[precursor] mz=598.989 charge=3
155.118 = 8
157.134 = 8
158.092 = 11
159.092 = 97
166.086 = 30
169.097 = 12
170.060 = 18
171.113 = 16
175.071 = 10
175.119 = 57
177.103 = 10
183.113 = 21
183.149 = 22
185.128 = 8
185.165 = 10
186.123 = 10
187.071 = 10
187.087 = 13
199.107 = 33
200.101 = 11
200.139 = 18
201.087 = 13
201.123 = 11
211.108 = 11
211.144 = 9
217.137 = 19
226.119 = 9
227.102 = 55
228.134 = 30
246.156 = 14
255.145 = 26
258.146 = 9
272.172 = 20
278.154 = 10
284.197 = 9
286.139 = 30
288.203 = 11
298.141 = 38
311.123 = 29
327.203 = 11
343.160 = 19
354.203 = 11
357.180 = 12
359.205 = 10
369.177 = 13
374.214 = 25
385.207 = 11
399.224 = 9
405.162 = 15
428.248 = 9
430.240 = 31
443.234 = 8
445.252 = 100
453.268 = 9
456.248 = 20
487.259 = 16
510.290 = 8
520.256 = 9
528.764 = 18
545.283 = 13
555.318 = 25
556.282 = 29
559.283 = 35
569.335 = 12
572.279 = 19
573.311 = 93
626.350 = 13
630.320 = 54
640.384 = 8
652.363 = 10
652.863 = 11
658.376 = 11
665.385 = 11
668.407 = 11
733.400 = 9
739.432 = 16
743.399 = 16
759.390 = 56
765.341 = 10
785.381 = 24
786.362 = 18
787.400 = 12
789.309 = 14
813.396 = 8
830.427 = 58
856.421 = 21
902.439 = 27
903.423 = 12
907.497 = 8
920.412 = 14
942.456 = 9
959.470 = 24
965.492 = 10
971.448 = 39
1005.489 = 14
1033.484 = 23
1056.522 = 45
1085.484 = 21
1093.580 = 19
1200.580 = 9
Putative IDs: {"VGLDGLIAPEAWQAQAR": 0.99}
Bonds covered: 11 of 16
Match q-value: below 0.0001
Source protein: TldD/PmbA family protein (SPO3077, Q5LNX6)
Species: Ruegeria pomeroyi
Residues whose order the peaks leave open: V1-D4, G5-L6, I7-A8
What each peak is:
y1-NH3: 158.092
Imm-W: 159.092
y1: 175.119
y2: 246.156
int GLI: 284.197
int GLD: 286.139
int APE: 298.141
int GLDG: 343.160
int APEA: 369.177
y3: 374.214
b4: 385.207
int LDGL: 399.224
y4: 445.252
y9-NH3++: 520.256
y9++: 528.764
b6: 555.318
y5-NH3: 556.282
y5: 573.311
b8: 739.432
y6: 759.390
y7-NH3: 813.396
y7: 830.427
y8: 959.470
y9: 1056.522

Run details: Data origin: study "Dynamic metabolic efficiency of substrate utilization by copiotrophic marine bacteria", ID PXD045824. Species listed for the study: Alteromonas macleodii and Ruegeria pomeroyi DSS-3. The protease used was trypsin. The instrument used was Orbitrap Fusion.